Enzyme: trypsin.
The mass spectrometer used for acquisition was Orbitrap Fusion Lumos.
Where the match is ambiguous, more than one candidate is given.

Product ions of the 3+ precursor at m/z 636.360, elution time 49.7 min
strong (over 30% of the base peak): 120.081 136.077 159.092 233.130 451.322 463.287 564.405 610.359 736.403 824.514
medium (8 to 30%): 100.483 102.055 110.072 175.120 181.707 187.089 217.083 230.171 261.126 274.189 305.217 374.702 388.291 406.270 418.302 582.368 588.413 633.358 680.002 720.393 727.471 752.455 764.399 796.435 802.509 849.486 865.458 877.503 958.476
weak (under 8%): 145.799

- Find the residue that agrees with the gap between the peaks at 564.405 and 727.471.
  The step is 163.066; tyrosine (Y) has residue mass 163.063 and matches it.

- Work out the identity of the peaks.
  102.055 imm. E | 120.081 imm. F | 136.077 imm. Y | 159.092 imm. W | 217.083 SE internal | 233.130 PY-CO internal | 261.126 PY internal | 305.217 cleaved tag | 451.322 y1 | 463.287 b2 | 564.405 y2 | 610.359 b3 | 727.471 y3 | 796.435 b4 | 865.458 b5-H2O

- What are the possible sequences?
  [+304.2071]-SAFWSEAPYLK[+304.2071] [0.99]

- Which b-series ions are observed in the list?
  b2, b3 and b4.